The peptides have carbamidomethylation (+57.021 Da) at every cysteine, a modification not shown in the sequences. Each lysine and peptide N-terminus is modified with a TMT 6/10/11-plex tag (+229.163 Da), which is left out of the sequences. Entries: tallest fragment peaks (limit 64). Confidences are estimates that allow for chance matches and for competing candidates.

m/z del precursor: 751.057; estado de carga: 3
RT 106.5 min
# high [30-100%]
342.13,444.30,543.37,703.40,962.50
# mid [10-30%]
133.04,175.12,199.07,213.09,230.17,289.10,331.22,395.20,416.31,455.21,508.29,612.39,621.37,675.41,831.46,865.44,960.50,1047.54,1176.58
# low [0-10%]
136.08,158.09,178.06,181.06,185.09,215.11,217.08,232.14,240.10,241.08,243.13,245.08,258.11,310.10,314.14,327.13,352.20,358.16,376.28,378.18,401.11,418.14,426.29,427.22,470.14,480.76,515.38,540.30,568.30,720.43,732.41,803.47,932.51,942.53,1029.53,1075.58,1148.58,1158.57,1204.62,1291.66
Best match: TIVCQESELPDELLYGR
Reliability: very strong, 99%
Lower-ranked matches: none
PTMs: only the fixed ones
Molecular formula: C95[13C]4H160N23[15N]O33S
Bonds covered: 15 of 16
Protein match: LanC-like protein 2 (Lancl2, Q9JJK2)
Location: 184-200
Species: Mus musculus
Order taken from the database: D11-E12
Marked peaks: immonium C(cam) (133.04) | immonium Y (136.08) | y1-NH3 (158.09) | y1 (175.12) | int PD-CO (185.09) | int ES-H2O (199.07) | int PD (213.09) | y2-NH3 (215.11) | int ES (217.08) | intact tag (230.17) | y2 (232.14) | int QE-H2O (240.10) | int EL (243.13) | int DE (245.08) | int QE (258.11) | int CQ (289.10) | b1 (331.22) | int PDE (342.13) | int DEL (358.16) | y3-NH3 (378.18) | y3 (395.20) | a2 (416.31) | int CQE (418.14) | b2-H2O (426.29) | int SELP (427.22) | b2 (444.30) | int ELPD (455.21) | y4 (508.29) | a3 (515.38) | b3 (543.37) | int PDELL (568.30) | y5 (621.37) | a4 (675.41) | b4 (703.40) | y6-H2O (732.41) | a5 (803.47) | b5 (831.46) | y7 (865.44) | a6 (932.51) | b6 (960.50) | y8 (962.50) | b7-H2O (1029.53) | b7 (1047.54) | y9 (1075.58) | a8 (1148.58) | b8-H2O (1158.57) | b8 (1176.58) | y10 (1204.62) | y11 (1291.66)

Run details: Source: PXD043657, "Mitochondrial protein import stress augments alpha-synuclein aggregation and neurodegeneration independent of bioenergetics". The sample material stems from Mus musculus. Triton X-100 insoluble spinal cord fraction, EasyPep trypsin/Lys-C digestion, TMT labelling, pooled, high-pH reversed-phase fractionation into 8 fractions, 135 min nanoLC gradient, Orbitrap Fusion Lumos, MS2 at 50k resolution. Sample details: material: spinal cord, Triton X-100 insoluble fraction; extract: 0.5% Triton X-100 insoluble fraction. Cleaved with trypsin. Instrument used: Orbitrap Fusion Lumos.